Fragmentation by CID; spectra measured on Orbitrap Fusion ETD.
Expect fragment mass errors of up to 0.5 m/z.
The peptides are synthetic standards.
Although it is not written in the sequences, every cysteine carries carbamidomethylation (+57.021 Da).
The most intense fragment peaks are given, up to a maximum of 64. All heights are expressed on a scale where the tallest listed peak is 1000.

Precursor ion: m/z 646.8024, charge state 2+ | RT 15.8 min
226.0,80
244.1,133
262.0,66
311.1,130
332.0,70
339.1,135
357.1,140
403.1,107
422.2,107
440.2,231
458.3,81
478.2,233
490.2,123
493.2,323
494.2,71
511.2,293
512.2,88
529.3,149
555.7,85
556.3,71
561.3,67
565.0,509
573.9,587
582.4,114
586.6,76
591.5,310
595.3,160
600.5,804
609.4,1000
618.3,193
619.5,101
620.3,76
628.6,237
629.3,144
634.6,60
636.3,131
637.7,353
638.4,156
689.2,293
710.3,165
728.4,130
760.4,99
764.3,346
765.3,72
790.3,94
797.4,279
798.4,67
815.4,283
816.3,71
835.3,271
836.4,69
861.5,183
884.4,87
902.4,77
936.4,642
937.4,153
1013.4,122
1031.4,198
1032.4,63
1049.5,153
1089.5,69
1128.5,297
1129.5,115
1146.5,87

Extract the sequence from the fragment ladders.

A neutral mass of 1291.590 Da follows from the precursor at m/z 646.8024 with charge 2+.

y fragments, read from the C-terminus, starting with one water and one proton (19.018):
y? 262.0: +243.0 = a gap that could be D + K/Q, or E + N, or G + W, or R + S
y? 478.2: +216.2 = a gap that could be D + T, or E + S
y? 565.0: +86.8 = S
y? 636.3: +71.3 = A
y? 764.3: +128.0 = K/Q
y? 835.3: +71.0 = A
y? 936.4: +101.1 = T
y? 1049.5: +113.1 = L/I
Remainder from the last y ion to MH+: 243.1 = a gap that could be D + K/Q, or E + N, or G + W, or R + S

Here is the b series, read from the N-terminus and starting from a proton (1.007):
b2 244.1: +243.1 = a gap that could be D + K/Q, or E + N, or G + W, or R + S
b3 357.1: +113.0 = L/I
b4 458.3: +101.2 = T
b5 529.3: +71.0 = A
b7 728.4: +199.1 = a gap that could be A + K/Q
b8 815.4: +87.0 = S
b9 902.4: +87.0 = S
b10 1031.4: +129.0 = E
b11 1146.5: +115.1 = D
Between the last b ion and the whole peptide (MH+ - H2O): 128.1 = a gap that could be K/Q, or A + G

Together the steps give <243.1>LTA(K/Q)ASSED<128.1>, with each open stretch written as its mass. I and L are not distinguished.

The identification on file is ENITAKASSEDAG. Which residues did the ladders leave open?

243.1 = EN (calculated 243.086)
128.1 = AG (calculated 128.059)
Calculated mass 1291.589 Da; observed 1291.590 Da.

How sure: confident
Annotated peaks:
226.0  b2-H2O
244.1  b2
262.0  y3
339.1  b3-H2O
357.1  b3
440.2  b4-H2O
458.3  b4
478.2  y5
511.2  b5-H2O
529.3  b5
565.0  y6
573.9  b11++
582.4  y12++
609.4  b12++
629.3  a6
636.3  y7
637.7  precursor-H2O++
710.3  b7-H2O
728.4  b7
764.3  y8
765.3  y8 isotope
797.4  b8-H2O
815.4  b8
816.3  b8 isotope
835.3  y9
836.4  y9 isotope
884.4  b9-H2O
902.4  b9
936.4  y10
937.4  y10 isotope
1013.4  b10-H2O
1031.4  b10
1049.5  y11
1128.5  b11-H2O
1146.5  b11